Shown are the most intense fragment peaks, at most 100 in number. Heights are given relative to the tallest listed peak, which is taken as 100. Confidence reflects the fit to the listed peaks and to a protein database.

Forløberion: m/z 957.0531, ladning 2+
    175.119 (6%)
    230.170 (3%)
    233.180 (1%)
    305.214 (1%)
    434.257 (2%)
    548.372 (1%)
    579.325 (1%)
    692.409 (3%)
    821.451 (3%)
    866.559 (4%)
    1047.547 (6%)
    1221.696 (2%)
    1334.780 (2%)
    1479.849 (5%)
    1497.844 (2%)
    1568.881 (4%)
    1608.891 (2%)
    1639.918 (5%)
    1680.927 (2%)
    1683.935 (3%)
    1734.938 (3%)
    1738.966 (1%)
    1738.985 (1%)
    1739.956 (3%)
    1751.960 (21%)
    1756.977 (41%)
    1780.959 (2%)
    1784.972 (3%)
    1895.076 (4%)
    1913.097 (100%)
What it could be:
#1 (tmtpro)-EK(tmtpro)PEEIYAAVR [confident, 99%]
Modifications: a TMTpro tag on the N-terminus and a TMTpro tag on K2; Monoisotopic mass: 1912.0915 Da; Precursor mass error: +0.1 ppm; Matched intensity: 62%; Cleavages seen: 9 of 10; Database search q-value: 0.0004; Protein's organism: Python bivittatus
Assigned peaks: prec 1913.097; y9 1047.547; y1 175.119; y10 1479.849; b9 1639.918; b8 1568.881; b2 866.559; y6 692.409; y7 821.451; b1 434.257; b7 1497.844; b5 1221.696; b6 1334.780; tag ion 305.214; b10 1738.985; y5 579.325

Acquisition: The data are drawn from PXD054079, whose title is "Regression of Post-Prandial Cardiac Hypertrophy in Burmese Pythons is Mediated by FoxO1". Organism of origin: Python bivittatus. The sample: material: heart ventricle tissue; mixed: pooled feeding timepoints (TMT multiplex). Proteins were cut into peptides with trypsin. Spectrometer: Q Exactive HF-X. Peaks come from MaxQuant's processed lists, in which most multiply charged fragments are given as 1+.